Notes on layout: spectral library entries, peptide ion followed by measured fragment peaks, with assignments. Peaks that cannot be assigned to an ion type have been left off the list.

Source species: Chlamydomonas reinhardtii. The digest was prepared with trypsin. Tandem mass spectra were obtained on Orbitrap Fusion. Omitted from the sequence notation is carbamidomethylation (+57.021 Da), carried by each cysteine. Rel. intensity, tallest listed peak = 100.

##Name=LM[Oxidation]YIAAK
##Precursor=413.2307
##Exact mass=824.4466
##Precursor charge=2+
| Product m/z | rel_int | label |
| ---: | ---: | ---: |
| 84.081 | 11 | immonium K-NH3 |
| 86.097 | 100 | immonium L/I |
| 129.102 | 14 | y1-H2O |
| 130.086 | 10 | y1-NH3 |
| 136.075 | 4 | immonium Y |
| 147.112 | 14 | y1 |
| 157.133 | 11 | internal IA-CO |
| 185.129 | 5 | internal IA |
| 197.129 | 4 | b2-CH4SO |
| 218.149 | 6 | y2 |
| 289.186 | 11 | y3 |
| 348.191 | 4 | internal YIA |
| 402.273 | 4 | y4 |
| 565.331 | 12 | y5 |
Reliability: 0.99

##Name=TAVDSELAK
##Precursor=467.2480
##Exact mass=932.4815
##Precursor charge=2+
| Product m/z | rel_int | label |
| ---: | ---: | ---: |
| 72.081 | 78 | immonium V |
| 74.061 | 33 | a1 |
| 84.045 | 8 | immonium E-H2O |
| 84.081 | 18 | immonium K-NH3 |
| 86.097 | 44 | immonium L/I |
| 129.102 | 18 | y1-H2O |
| 130.087 | 6 | y1-NH3 |
| 145.097 | 100 | a2 |
| 147.112 | 11 | y1 |
| 173.092 | 49 | b2 |
| 218.149 | 8 | y2 |
| 547.311 | 22 | y5 |
| 662.333 | 29 | y6 |
| 761.401 | 44 | y7 |
Reliability: 0.99